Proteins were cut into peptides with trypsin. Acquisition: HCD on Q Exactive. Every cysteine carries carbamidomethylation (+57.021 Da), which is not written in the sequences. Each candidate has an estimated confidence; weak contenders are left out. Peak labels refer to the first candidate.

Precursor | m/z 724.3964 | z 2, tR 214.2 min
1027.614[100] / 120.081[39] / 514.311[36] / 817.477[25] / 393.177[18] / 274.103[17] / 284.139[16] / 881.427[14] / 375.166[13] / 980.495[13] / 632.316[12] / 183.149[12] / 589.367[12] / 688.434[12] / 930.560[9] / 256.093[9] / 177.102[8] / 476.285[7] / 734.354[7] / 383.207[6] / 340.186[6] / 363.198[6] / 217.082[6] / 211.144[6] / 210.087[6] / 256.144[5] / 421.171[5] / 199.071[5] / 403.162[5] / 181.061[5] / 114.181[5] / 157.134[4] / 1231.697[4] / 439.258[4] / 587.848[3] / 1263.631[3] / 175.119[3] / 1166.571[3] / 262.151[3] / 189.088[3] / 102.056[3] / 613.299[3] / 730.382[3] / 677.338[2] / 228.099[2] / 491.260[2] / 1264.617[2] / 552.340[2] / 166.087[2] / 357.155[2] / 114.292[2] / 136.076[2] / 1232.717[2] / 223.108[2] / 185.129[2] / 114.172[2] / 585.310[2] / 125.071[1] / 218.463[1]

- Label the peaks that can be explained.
  175.119: y1; 262.151: y2; 363.198: y3; 476.285: y4; 589.367: y5; 688.434: y6; 817.477: y7; 930.560: y8; 1027.614: y9; 514.311: y9 2+; 587.848: y10 2+; 1231.697: y11; 217.082: b2; 274.103: b3; 421.171: b4; 199.071: b2-H2O; 256.093: b3-H2O; 403.162: b4-H2O; 613.299: b6-H2O; 102.056: a1; 189.088: a2; 393.177: a4; 183.149: int PI-CO; 211.144: int PI; 340.186: int PIE; 439.258: int PIEV; 552.340: int PIEVL; 120.081: imm F

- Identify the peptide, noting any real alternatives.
  1) ESGFPIEVLLTSR: very strong

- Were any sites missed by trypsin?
  Zero missed sites.

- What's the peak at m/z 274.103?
  m/z 274.103 is assigned as b3, that is, the first 3 residues (ESG), charge 1+.

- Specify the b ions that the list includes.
  b2, b3 and b4.